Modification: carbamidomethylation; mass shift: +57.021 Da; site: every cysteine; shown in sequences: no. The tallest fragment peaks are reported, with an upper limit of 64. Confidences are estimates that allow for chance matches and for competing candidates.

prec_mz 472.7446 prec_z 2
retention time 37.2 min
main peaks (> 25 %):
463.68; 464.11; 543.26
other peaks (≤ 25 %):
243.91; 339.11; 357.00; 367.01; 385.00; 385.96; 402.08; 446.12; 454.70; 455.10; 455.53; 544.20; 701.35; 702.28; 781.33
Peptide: QDGTPWLK, probability 0.90
Formula: C43H65N11O13 | Monoisotopic mass: 943.4763 Da | Mass error: -1.8 ppm | Observed mass: 943.475 Da
Peak assignments: 463.68 -> precursor-H2O++, 543.26 -> y4, 385.00 -> b4-NH3, 544.20 -> y4 13C, 701.35 -> y6, 385.96 -> b4-NH3 13C, 702.28 -> y6 13C, 402.08 -> b4

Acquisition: The specimen is from Rhizobium cf. leguminosarum. Sample conditions: material: whole cell lysate; treatment: sulfoquinovose. The digesting enzyme was trypsin. Spectra from LTQ Orbitrap Elite, fragmentation method CID. Fragments were measured at unit resolution, so match them within 0.5 m/z.